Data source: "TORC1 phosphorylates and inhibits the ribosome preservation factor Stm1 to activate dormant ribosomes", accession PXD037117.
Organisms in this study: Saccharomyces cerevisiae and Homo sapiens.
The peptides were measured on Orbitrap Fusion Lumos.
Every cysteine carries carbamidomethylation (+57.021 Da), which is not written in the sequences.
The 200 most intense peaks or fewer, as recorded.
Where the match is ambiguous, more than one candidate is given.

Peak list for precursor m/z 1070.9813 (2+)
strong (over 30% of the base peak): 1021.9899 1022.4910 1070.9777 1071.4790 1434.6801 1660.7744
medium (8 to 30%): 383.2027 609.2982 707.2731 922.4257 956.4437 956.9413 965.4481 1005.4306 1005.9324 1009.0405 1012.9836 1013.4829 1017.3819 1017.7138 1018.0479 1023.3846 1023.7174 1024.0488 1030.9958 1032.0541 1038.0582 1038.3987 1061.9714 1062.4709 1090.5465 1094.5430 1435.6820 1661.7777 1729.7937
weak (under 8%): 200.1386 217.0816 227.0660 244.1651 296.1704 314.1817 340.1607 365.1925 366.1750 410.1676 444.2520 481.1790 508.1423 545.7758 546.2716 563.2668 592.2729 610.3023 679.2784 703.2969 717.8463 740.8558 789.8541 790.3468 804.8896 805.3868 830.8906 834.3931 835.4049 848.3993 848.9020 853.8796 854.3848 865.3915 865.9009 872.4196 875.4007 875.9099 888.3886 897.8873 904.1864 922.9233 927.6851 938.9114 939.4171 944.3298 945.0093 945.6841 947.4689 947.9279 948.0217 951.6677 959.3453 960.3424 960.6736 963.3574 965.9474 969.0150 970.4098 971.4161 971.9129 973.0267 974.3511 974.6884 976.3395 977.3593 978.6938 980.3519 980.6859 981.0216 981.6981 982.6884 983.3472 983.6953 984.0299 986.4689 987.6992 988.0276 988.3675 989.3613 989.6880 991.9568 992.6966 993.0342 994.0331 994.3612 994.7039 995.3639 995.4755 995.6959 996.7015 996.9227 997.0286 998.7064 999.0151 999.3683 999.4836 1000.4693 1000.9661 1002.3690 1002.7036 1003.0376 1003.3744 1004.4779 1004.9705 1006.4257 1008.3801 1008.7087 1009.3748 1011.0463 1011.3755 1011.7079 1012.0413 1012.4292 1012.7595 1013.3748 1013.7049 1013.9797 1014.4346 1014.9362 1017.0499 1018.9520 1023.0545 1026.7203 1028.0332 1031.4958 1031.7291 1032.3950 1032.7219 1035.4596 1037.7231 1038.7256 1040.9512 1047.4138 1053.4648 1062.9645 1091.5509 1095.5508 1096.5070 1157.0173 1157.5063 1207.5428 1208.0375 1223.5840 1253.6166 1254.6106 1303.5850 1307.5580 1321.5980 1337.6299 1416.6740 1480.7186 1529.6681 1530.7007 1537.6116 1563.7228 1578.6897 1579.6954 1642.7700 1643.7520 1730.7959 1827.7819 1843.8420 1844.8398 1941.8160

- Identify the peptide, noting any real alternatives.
  * AKNS(ph)PEPNEFLRDQSTDI, firm, 99%

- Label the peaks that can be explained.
  200.14 -> b2 | 217.08 -> internal TD | 296.17 -> b3-H2O | 314.18 -> b3 | 383.20 -> b4-H3PO4 | 481.18 -> b4 | 508.14 -> internal NS(ph)PE | 563.27 -> y5 | 609.30 -> b6-H3PO4 | 610.30 -> b6-H3PO4 isotope | 679.28 -> a6 | 707.27 -> b6 | 717.85 -> y12^2 | 740.86 -> b13-H3PO4^2 | 789.85 -> b13^2 | 790.35 -> b13^2 isotope | 804.89 -> b14-H3PO4^2 | 805.39 -> b14-H3PO4^2 isotope | 830.89 -> y14^2 | 834.39 -> y7 | 835.40 -> y7 isotope | 848.40 -> b15-H3PO4^2 | 848.90 -> b15-H3PO4^2 isotope | 853.88 -> b14^2 | 854.38 -> b14^2 isotope | 888.39 -> b15-H2O^2 | 922.43 -> y16-H3PO4^2 | 922.92 -> y16-H3PO4^2 isotope | 938.91 -> b16-H2O^2 | 939.42 -> b16-H2O^2 isotope | 947.47 -> y8 | 956.44 -> b17-H3PO4^2 | 956.94 -> b17-H3PO4^2 isotope | 971.42 -> y16^2 | 971.91 -> y16^2 isotope | 986.47 -> y17-H3PO4^2 | 996.92 -> b17-NH3^2 | 1005.43 -> b17^2 | 1005.93 -> b17^2 isotope | 1006.43 -> b17^2 2nd isotope | 1021.99 -> precursor-H3PO4^2 | 1022.49 -> precursor-H3PO4^2 isotope | 1035.46 -> y17^2 | 1047.41 -> b9 | 1061.97 -> precursor-H2O^2 | 1062.47 -> precursor-NH3^2 | 1062.96 -> precursor-NH3^2 isotope | 1070.98 -> precursor^2 | 1071.48 -> precursor^2 isotope | 1094.54 -> y9 | 1095.55 -> y9 isotope | 1096.51 -> b10-H3PO4 | 1223.58 -> y10 | 1307.56 -> b11 | 1337.63 -> y11 | 1416.67 -> y12-H2O | 1434.68 -> y12 | 1435.68 -> y12 isotope | 1480.72 -> b13-H3PO4 | 1563.72 -> y13 | 1578.69 -> b13 | 1579.70 -> b13 isotope | 1642.77 -> y14-H2O | 1643.75 -> y14-NH3 | 1660.77 -> y14 | 1661.78 -> y14 isotope | 1729.79 -> y15-H3PO4 | 1730.80 -> y15-H3PO4 isotope | 1827.78 -> y15 | 1843.84 -> y16-H3PO4 | 1844.84 -> y16-H3PO4 isotope | 1941.82 -> y16

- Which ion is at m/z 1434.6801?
  m/z 1434.6801 is identified as y12, representing the last 12 residues (PNEFLRDQSTDI), charge 1+.

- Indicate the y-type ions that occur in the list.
  y5, y7, y8, y9, y10, y11, y12, y13, y14, y15, y16 and y17.

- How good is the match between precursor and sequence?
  +0.3 ppm, based on a calculated m/z of 1070.9810.